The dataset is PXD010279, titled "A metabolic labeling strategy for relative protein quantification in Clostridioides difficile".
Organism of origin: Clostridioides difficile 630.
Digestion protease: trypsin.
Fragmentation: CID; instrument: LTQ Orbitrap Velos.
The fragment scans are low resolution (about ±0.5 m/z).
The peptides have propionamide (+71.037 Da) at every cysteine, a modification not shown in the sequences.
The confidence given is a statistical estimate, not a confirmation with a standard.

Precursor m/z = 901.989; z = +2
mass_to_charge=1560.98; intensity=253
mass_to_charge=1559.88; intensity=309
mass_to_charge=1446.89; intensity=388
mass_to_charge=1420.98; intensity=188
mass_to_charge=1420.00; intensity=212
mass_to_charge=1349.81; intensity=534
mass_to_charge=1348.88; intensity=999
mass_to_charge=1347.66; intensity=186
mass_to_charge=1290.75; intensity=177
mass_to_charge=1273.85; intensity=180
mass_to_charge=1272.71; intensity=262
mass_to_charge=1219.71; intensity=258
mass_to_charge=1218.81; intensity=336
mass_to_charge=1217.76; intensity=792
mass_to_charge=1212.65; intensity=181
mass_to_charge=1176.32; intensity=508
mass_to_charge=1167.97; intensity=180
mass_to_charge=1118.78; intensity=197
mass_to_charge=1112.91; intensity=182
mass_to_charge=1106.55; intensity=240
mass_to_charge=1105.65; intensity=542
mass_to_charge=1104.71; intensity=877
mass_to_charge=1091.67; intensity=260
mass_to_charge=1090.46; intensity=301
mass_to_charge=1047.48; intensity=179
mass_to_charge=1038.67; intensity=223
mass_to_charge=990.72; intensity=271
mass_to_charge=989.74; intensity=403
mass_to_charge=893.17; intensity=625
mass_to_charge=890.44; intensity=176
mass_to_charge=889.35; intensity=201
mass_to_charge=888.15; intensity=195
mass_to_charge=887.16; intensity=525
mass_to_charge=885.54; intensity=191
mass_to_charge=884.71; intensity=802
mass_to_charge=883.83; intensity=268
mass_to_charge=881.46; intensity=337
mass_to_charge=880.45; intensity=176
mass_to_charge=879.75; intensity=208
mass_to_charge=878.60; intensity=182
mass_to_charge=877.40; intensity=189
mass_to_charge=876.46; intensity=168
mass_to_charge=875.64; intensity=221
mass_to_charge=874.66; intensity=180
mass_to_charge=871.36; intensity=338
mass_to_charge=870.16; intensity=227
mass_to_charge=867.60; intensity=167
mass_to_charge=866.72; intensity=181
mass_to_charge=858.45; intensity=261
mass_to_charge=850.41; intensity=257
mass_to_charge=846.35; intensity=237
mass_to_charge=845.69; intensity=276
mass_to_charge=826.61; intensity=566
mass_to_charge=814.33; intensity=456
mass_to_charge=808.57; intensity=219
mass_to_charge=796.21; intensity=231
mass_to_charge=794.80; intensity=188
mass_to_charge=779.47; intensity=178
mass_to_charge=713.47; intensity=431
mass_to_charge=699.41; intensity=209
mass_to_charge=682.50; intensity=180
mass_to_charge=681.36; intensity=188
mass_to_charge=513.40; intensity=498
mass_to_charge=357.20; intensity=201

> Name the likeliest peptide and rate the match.
APNTAMLDYLTVGVLPK
Confidence: 0.99
Alternative assignments: nothing close

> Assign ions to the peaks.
[(357.20, "y3"), (513.40, "y5"), (713.47, "y7"), (826.61, "y8"), (989.74, "y9"), (1104.71, "y10"), (1217.76, "y11"), (1348.88, "y12"), (1420.00, "y13"), (866.72, "y16(2+)"), (699.41, "b7"), (814.33, "b8"), (1090.46, "b10"), (1290.75, "b12"), (1347.66, "b13"), (1446.89, "b14"), (1559.88, "b15"), (808.57, "y8-H2O"), (681.36, "b7-H2O"), (1272.71, "b12-H2O"), (893.17, "parent-H2O(2+)"), (990.72, "y9 13C"), (1105.65, "y10 13C"), (1218.81, "y11 13C"), (1273.85, "b12-H2O 13C"), (1349.81, "y12 13C"), (1420.98, "y13 13C"), (1560.98, "b15 13C")]

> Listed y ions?
y3, y5, y7, y8, y9, y10, y11, y12, y13 and y16.